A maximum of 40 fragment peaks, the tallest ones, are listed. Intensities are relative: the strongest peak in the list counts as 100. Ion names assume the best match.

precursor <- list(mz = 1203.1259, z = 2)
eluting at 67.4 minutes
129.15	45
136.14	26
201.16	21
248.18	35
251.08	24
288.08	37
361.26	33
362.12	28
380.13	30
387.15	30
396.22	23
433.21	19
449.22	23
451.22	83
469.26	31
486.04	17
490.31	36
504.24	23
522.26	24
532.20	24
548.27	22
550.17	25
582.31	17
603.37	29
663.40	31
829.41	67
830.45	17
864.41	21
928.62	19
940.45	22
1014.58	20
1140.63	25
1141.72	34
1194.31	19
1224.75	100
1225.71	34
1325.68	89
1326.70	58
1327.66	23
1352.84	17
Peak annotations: 248.18 (y2+ +TK) | 361.26 (y3+ +I) | 490.31 (y4+ +E) | 603.37 (y5+ +I) | 829.41 (y7+ +PE) | 1014.58 (y9+ +GQ) | 1224.75 (y11+ +PL) | 1352.84 (y12+ +K) | 928.62 (y17++) | 251.08 (b2+ +YS) | 380.13 (b3+ +E) | 451.22 (b4+ +A) | 550.17 (b5+ +V) | 940.45 (b9+) | 129.15 (y1-H2O+) | 433.21 (b4-H2O+) | 532.20 (b5-H2O+) | 522.26 (a5+) | 1194.31 (p-H2O++) | 830.45 (y7+ iso1) | 1225.71 (y11+ iso1)
Likeliest peptide: YSEAVSTSDLKPLGQPEIEITK
Reliability: 99%
Modifications: none
Calculated monoisotopic mass: 2404.2373 Da
Matched intensity: 55%
Backbone bonds with an ion: 13 of 21
From protein: Trigger factor (tig, A0R199)
Residues: 76-97
Order not shown by the fragments: Y1-S2, S6-D9, P12-L13, G14-Q15, P16-E17, T21-K22

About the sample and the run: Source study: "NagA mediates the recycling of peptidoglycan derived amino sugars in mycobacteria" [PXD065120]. The material is from Mycolicibacterium smegmatis. Protein digestion was performed with trypsin. Instrument: Orbitrap Fusion. Fragments were measured at unit resolution, so match them within 0.5 m/z.